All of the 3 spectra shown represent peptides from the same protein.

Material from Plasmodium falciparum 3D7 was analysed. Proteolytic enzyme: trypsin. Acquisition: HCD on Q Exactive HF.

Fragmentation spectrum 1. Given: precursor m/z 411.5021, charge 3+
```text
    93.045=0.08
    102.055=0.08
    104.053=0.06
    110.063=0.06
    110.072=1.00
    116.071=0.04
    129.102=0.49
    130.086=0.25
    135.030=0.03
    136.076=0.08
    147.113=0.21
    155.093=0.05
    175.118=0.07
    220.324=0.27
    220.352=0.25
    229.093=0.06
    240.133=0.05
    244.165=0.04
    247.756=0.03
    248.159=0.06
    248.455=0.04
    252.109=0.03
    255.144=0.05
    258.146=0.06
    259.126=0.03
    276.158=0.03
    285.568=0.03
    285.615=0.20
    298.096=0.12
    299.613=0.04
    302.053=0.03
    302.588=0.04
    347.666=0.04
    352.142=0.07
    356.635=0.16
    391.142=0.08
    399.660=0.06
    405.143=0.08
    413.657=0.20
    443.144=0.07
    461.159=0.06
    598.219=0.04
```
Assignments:
| m/z | ion |
|---|---|
| 147.113 | y1+ +K |
| 276.158 | y2+ +E |
| 298.096 | b2+ +HC(+57.02) |
| 461.159 | b3+ +Y |
| 598.219 | b4+ +H |
| 299.613 | b4++ |
| 356.635 | b5++ +N |
| 413.657 | b6++ +N |
| 129.102 | y1-H2O+ |
| 130.086 | y1-NH3+ |
| 258.146 | y2-H2O+ |
| 259.126 | y2-NH3+ |
| 443.144 | b3-H2O+ |
| 405.143 | b6-NH3++ |
| 229.093 | internal-NN |
| 252.109 | internal-HN |
| 102.055 | imm. E |
| 104.053 | imm. M |
| 110.072 | imm. H |
| 136.076 | imm. Y |
Possible sequences: {"HC(+57.02)YHNNMEK": "firm"}

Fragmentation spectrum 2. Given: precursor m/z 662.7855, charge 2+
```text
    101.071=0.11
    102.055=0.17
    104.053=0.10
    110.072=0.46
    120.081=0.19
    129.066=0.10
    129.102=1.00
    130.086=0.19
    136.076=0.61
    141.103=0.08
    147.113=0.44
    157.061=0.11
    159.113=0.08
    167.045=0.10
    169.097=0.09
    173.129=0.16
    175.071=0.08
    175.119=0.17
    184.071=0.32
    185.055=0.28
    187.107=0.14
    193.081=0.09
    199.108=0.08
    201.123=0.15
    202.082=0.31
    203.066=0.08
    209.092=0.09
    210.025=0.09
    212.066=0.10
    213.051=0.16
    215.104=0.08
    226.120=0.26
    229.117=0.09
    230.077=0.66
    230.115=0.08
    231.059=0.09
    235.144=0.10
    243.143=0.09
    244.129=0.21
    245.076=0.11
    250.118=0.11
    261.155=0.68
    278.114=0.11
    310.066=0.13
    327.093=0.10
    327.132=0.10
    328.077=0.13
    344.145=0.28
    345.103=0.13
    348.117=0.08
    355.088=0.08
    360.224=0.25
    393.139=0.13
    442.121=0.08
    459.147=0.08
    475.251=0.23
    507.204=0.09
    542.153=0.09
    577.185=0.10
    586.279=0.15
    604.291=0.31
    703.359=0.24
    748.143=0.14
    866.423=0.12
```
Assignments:
| m/z | ion |
|---|---|
| 147.113 | y1+ +K |
| 261.155 | y2+ +N |
| 360.224 | y3+ +V |
| 475.251 | y4+ +D |
| 604.291 | y5+ +E |
| 703.359 | y6+ +V |
| 866.423 | y7+ +Y |
| 230.077 | b2+ +ND |
| 345.103 | b3+ +D |
| 459.147 | b4+ +N |
| 129.102 | y1-H2O+ |
| 130.086 | y1-NH3+ |
| 243.143 | y2-H2O+ |
| 244.129 | y2-NH3+ |
| 586.279 | y5-H2O+ |
| 212.066 | b2-H2O+ |
| 213.051 | b2-NH3+ |
| 327.093 | b3-H2O+ |
| 328.077 | b3-NH3+ |
| 442.121 | b4-NH3+ |
| 202.082 | a2+ |
| 187.107 | internal-DV-CO |
| 201.123 | internal-VE-CO |
| 203.066 | internal-DD-CO |
| 215.104 | internal-DV |
| 229.117 | internal-VE |
| 231.059 | internal-DD |
| 245.076 | internal-ED |
| 250.118 | internal-NY-CO |
| 278.114 | internal-NY |
| 344.145 | internal-VED |
| 393.139 | internal-DNY |
| 507.204 | internal-YVED |
| 102.055 | imm. E |
| 136.076 | imm. Y |
Possible sequences: {"NDDNYVEDVNK": "firm"}

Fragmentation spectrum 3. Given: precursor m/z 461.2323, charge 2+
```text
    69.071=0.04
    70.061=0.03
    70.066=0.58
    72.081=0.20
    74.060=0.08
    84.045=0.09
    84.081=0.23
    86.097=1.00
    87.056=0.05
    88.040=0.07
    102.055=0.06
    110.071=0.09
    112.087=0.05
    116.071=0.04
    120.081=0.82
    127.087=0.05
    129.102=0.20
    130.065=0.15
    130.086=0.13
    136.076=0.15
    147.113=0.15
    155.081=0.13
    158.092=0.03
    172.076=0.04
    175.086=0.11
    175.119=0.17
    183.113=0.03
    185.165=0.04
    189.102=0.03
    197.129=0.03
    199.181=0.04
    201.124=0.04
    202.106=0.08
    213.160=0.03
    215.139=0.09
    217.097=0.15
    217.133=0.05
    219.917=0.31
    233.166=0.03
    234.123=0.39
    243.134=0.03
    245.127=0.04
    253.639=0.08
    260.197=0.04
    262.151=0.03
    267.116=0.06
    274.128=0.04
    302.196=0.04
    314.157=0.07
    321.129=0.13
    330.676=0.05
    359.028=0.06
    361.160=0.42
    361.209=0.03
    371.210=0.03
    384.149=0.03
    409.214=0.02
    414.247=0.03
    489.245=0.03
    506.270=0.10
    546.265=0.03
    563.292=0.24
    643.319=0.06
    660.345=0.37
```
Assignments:
| m/z | ion |
|---|---|
| 175.119 | y1+ +R |
| 262.151 | y2+ +S |
| 409.214 | y3+ +F |
| 506.270 | y4+ +P |
| 253.639 | y4++ |
| 563.292 | y5+ +G |
| 660.345 | y6+ +P |
| 330.676 | y6++ |
| 158.092 | y1-NH3+ |
| 245.127 | y2-NH3+ |
| 489.245 | y4-NH3+ |
| 546.265 | y5-NH3+ |
| 643.319 | y6-NH3+ |
| 87.056 | a1+ |
| 234.123 | a2+ |
| 70.066 | imm. P |
| 112.087 | imm. R-NH3 |
| 120.081 | imm. F |
Possible sequences: {"NFPGPFSR": "firm"}

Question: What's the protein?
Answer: Protein transport protein SEC16, putative (PF3D7_1119900, Q8IIG8).